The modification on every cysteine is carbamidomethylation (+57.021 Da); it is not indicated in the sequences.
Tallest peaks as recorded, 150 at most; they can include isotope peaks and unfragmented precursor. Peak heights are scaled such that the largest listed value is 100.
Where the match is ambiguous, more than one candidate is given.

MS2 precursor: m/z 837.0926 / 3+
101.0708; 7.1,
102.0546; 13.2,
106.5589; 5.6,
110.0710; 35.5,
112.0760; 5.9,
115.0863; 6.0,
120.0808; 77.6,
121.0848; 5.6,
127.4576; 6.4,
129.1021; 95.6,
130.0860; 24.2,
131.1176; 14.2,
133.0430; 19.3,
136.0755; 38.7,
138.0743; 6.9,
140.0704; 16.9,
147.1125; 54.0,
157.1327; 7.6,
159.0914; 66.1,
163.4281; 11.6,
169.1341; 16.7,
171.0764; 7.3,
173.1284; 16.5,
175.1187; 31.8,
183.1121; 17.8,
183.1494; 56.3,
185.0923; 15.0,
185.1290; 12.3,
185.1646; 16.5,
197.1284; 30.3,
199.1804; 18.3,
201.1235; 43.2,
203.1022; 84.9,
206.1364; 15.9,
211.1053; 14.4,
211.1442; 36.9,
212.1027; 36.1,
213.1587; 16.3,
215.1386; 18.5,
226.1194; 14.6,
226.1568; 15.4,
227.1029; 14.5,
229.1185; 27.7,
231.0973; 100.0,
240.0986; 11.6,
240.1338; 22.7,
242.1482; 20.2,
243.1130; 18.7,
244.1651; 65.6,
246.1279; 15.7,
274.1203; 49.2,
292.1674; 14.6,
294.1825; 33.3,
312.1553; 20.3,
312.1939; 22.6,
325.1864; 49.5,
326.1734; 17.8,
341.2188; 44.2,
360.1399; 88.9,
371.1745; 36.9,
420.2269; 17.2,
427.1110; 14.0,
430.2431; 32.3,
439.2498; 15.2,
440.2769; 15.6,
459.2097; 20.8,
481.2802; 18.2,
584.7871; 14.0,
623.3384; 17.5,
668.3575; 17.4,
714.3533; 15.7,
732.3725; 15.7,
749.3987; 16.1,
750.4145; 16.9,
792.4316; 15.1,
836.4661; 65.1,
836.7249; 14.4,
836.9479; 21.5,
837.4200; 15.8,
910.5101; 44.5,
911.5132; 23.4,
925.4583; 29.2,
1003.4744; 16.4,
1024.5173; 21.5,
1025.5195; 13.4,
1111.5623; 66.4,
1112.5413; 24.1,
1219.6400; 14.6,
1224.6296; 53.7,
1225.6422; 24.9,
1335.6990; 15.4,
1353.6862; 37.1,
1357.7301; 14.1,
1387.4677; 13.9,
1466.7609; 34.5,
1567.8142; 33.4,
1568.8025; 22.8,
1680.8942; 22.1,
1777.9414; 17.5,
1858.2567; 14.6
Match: TEEVICPLTLELSVYARDAMAK, 99%
Mods: only the fixed ones
Calculated mass: 2508.2604 Da
Bonds covered: 14 of 21
Observed mass: 2508.256 Da
Stretches of unproven order: T1-E2, I5-C6, Y15-D18, A19-A21
Fragment annotation:
b(2)+	231.10
y(1)-H2O+	129.10
b(3)+	360.14
a(2)+	203.10
y(10)+	1111.56
y(1)+	147.11
y(11)+	1224.63
int. AMA	274.12
y(2)-NH3+	201.12
immonium Y	136.08
y(12)+	1353.69
int. ICP	371.17
y(13)+	1466.76
y(14)+	1567.81
int. PLT-H2O	294.18
y(8)+	925.46
y(11)+ isotope	1225.64
y(1)-NH3+	130.09
int. PLT	312.19
y(15)+	1680.89
y(9)+	1024.52
b(4)+	459.21
immonium C(cam)	133.04
y(16)+	1777.94
y(4)+	420.23
y(9)+ isotope	1025.52
immonium E	102.05

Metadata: Sample conditions: run type: standard. Note that fragmentation was by HCD. No biological sample was used; the peptides were synthesised.